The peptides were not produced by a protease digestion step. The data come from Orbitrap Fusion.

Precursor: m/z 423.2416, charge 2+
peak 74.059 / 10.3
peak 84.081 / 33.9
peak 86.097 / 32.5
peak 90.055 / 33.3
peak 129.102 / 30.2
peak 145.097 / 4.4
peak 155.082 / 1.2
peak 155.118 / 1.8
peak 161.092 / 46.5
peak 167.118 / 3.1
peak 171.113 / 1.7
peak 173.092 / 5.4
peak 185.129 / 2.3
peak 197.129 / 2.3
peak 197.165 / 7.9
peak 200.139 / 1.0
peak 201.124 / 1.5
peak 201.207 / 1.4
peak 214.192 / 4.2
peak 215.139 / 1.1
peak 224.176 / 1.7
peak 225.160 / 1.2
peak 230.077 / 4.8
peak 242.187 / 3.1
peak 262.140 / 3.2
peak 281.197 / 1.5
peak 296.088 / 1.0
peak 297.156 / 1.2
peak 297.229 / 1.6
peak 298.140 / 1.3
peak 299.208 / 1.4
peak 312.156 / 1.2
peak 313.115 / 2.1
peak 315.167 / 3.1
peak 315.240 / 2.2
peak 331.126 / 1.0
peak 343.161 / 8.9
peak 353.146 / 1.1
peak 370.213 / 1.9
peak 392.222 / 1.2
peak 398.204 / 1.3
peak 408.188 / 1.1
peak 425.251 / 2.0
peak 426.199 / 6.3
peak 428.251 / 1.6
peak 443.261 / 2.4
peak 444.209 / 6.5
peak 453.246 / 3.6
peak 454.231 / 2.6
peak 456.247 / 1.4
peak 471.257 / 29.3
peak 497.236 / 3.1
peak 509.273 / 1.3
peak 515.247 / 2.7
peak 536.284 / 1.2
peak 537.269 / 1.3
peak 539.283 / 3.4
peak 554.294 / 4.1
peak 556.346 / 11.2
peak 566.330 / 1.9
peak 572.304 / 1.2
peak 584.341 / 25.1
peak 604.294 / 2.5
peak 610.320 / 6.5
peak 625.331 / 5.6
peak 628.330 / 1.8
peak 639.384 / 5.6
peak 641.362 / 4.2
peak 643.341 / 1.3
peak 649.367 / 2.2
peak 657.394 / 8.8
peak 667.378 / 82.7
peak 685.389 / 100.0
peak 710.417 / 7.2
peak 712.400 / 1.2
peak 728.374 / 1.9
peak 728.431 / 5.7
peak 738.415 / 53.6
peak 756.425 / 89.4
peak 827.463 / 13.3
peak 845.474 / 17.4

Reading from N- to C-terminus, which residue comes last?
It is alanine (A).

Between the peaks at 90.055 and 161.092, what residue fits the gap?
Gap of 71.037 observed, consistent with residue mass 71.037 for alanine (A).

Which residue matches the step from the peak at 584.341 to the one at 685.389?
Delta = 101.048; match: threonine (T) (residue mass 101.048).

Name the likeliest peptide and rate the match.
KIGGDLTAA
How sure: high, 99%
Also possible: nothing close

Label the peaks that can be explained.
y1 90.055
y2 161.092
y3 262.140
y7 604.294
b2 242.187
b3 299.208
b5 471.257
b6 584.341
b7 685.389
b8 756.425
b2-H2O 224.176
b2-NH3 225.160
b3-H2O 281.197
b5-H2O 453.246
b5-NH3 454.231
b6-H2O 566.330
b7-H2O 667.378
b8-H2O 738.415
a2 214.192
a5 443.261
a6 556.346
a7 657.394
a8 728.431
parent 845.474
internal TA-CO 145.097
internal TA-H2O 155.082
internal IG 171.113
internal TA 173.092
internal LT-H2O 197.129
internal LT 215.139
internal GGD 230.077
internal IGGD 343.161
immonium K-NH3 84.081
immonium L/I 86.097

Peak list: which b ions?
b2, b3, b5, b6, b7 and b8.

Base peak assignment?
Identity of m/z 685.389: b7 - the first 7 residues (KIGGDLT), charge 1+.

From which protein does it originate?
YTH domain-containing family protein 3 (YTHDF3, Q7Z739), residues 195 to 203.